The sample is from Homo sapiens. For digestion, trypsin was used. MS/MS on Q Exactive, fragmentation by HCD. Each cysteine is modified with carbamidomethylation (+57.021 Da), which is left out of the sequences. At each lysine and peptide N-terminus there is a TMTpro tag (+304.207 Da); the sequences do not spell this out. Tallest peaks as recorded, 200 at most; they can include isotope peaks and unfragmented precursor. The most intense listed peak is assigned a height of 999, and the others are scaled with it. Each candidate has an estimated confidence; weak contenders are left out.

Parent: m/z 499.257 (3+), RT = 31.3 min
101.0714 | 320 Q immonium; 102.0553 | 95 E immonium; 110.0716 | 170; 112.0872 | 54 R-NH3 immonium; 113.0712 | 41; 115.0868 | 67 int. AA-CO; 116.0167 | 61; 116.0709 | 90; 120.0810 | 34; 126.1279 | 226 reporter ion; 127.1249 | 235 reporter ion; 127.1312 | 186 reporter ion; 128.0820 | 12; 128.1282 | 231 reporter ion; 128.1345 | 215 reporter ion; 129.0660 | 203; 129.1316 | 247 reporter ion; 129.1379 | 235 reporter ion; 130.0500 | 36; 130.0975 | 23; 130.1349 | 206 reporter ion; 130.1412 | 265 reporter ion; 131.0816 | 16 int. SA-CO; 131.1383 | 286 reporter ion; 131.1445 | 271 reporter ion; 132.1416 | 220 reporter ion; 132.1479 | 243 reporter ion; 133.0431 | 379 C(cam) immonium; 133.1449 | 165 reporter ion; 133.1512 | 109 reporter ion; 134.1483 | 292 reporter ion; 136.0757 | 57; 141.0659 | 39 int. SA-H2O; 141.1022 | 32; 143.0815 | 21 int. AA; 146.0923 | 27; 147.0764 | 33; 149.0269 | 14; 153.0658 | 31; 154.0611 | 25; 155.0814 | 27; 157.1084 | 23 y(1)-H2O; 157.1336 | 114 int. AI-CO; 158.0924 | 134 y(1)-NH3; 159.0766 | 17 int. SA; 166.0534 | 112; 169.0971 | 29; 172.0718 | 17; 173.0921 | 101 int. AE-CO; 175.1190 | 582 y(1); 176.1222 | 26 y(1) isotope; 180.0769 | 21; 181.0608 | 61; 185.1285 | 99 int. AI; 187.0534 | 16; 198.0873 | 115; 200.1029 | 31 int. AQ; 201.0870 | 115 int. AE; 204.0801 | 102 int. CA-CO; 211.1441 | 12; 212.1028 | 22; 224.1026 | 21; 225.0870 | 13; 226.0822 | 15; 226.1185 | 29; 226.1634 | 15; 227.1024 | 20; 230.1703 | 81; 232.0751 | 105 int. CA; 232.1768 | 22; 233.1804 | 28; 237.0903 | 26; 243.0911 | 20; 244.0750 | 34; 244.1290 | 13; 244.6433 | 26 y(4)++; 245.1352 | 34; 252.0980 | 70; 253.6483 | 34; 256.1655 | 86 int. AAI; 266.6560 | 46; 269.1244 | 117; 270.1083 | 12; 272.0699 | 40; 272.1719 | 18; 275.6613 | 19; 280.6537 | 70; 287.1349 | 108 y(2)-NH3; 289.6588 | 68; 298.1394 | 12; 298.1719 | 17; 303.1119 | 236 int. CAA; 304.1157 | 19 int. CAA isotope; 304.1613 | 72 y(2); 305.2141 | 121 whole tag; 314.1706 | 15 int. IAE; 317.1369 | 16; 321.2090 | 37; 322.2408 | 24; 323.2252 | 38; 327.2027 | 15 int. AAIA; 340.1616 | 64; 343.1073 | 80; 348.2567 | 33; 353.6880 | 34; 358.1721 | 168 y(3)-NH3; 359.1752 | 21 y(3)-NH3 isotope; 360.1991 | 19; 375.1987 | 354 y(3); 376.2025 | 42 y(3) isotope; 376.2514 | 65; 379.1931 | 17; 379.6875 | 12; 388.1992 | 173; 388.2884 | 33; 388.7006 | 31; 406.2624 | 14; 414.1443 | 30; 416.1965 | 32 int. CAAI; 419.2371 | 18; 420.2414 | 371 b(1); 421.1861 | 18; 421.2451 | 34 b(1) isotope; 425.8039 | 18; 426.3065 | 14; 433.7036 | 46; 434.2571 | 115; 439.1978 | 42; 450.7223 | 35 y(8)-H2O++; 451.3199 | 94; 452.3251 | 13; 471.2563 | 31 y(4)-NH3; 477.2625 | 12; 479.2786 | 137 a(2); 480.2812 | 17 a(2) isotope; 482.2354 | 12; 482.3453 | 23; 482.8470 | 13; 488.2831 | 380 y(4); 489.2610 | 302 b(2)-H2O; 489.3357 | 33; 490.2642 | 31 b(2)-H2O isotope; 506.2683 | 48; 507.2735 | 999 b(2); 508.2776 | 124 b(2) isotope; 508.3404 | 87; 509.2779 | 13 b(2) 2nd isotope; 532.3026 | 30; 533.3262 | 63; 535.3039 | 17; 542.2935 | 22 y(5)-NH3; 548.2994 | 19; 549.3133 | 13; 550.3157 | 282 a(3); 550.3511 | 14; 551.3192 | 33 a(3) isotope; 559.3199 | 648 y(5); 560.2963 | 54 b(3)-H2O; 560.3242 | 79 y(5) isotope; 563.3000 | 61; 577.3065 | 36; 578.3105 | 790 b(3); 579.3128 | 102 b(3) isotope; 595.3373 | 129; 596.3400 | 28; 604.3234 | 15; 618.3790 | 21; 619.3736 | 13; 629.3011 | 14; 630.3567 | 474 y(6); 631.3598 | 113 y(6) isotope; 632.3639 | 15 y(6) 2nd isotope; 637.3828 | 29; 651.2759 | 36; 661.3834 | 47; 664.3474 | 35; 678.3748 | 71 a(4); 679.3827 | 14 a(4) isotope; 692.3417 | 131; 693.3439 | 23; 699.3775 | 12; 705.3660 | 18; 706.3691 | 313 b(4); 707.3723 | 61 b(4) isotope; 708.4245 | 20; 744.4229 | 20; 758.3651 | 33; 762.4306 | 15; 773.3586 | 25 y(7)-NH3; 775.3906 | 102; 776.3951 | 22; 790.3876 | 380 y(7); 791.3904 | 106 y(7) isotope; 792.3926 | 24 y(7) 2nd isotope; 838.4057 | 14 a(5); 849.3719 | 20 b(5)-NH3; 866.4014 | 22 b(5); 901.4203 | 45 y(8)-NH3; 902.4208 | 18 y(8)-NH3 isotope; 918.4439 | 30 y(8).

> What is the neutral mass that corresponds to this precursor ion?
The calculation (m/z − 1.00728) × 3 returns 1494.749 Da.

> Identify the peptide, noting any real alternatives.
DSAQCAAIAER
Confidence: high
Could also be: none

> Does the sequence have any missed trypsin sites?
Zero.